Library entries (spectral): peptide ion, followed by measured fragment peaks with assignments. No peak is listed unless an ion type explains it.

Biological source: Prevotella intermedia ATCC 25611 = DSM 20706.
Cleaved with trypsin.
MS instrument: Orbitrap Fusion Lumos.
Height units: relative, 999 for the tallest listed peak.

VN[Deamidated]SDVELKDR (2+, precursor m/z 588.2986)
(539.267,999) "y9++ isotope"
(1076.522,858) "y9+"
(538.765,823) "y9++"
(660.368,703) "y5+"
(175.119,479) "y1+"
(531.326,471) "y4+"
(481.252,404) "y8++"
(874.464,380) "y7+"
(759.437,355) "y6+"
(961.495,320) "y8+"
(417.162,309) "b4+"
(215.102,246) "b2+"
(318.093,244) "int. N[Deamidated]SD"
(418.241,224) "y3+"
(86.096,209) "L/I immonium"
(290.146,202) "y2+"
(84.080,199) "K-NH3 immonium"
(380.222,173) "y6++"
(530.256,158) "y9-NH3++"
(399.151,151) "b4-H2O+"
(203.066,109) "int. N[Deamidated]S"
(579.292,107) "p-H2O++"
(302.134,106) "b3+"
(389.166,86) "a4+"
(300.082,84) "int. N[Deamidated]SD-H2O"
Match probability: 0.99